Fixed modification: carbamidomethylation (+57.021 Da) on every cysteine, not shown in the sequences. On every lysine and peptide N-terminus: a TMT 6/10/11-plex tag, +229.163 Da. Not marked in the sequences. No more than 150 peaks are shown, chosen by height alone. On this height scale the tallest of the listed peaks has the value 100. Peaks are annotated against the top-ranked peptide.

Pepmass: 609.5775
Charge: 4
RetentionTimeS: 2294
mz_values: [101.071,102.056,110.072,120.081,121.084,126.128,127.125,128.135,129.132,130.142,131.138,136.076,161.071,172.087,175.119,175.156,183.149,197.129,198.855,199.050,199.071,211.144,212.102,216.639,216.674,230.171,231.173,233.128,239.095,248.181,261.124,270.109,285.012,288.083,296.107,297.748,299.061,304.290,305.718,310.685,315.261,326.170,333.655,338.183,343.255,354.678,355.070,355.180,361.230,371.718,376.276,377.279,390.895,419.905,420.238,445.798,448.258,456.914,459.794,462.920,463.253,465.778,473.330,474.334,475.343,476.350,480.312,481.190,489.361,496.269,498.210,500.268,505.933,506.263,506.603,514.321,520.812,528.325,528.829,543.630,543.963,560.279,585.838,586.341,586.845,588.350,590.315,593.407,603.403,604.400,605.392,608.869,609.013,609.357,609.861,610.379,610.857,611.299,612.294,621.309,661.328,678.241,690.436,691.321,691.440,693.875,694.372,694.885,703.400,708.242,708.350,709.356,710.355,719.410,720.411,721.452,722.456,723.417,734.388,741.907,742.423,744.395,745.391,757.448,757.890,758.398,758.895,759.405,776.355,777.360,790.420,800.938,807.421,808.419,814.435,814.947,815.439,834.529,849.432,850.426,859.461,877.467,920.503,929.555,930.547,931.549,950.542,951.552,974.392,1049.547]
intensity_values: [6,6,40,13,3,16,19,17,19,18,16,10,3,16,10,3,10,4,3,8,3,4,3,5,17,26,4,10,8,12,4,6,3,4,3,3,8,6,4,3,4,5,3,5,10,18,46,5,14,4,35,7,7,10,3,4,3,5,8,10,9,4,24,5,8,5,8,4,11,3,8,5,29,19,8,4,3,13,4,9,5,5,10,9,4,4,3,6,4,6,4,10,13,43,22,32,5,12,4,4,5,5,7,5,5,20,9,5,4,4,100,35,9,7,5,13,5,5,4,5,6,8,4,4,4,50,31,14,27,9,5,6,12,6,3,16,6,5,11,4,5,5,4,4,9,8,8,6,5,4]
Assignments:
- E immonium, 102.056
- H immonium, 110.072
- F immonium, 120.081
- F immonium M+1, 121.084
- reporter ion, 126.128
- reporter ion, 127.125
- reporter ion, 128.135
- reporter ion, 129.132
- reporter ion, 130.142
- reporter ion, 131.138
- Y immonium, 136.076
- y1+, 175.119
- internal-PL-CO, 183.149
- internal-VP, 197.129
- internal-PL, 211.144
- tag ion, 230.171
- tag ion M+1, 231.173
- y2+, 338.183
- y5++, 354.678
- y5++ M+1, 355.180
- b6+++, 390.895
- b7+++, 419.905
- b7+++ M+1, 420.238
- b4++, 459.794
- b8+++, 462.920
- b8+++ M+1, 463.253
- y3-NH3+, 481.190
- y3+, 498.210
- b9+++, 505.933
- b5++, 528.325
- b5++ M+1, 528.829
- b10+++, 543.630
- b10+++ M+1, 543.963
- b6++, 585.838
- b6++ M+1, 586.341
- b6++ M+2, 586.845
- y4+, 611.299
- y5-NH3+, 691.321
- b8++, 693.875
- b8++ M+1, 694.372
- y5+, 708.350
- y5+ M+1, 709.356
- y5+ M+2, 710.355
- b9++, 758.398
- b9++ M+1, 758.895
- y6+, 807.421
- y6+ M+1, 808.419
- b10++, 814.947
- y7+, 920.503
- y8+, 1049.547
Proposed peptides:
1. SKPFHDSEELVPLCYR (confidence 0.99)
Modifications: only the fixed ones | Molecular formula: C104[13C]8H173N25[15N]2O31S | Monoisotopic mass: 2434.2721 Da | Backbone bonds with an ion: 12 of 15 | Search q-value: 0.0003 | Protein: Intraflagellar transport protein 122 homolog (Ift122, A0ABK0LHF1) | Protein positions: 1055-1070 | Organism: Rattus norvegicus | Order not shown by the fragments: S1-F4

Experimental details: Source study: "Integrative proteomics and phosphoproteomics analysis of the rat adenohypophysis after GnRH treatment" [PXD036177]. In terms of species, the sample is from Rattus norvegicus. Recorded for this sample: material: adenohypophysis; multiplexed conditions: negative control and GnRH (gonadorelin) treated. Digest: trypsin. Note that the data were acquired on Q Exactive HF with HCD fragmentation.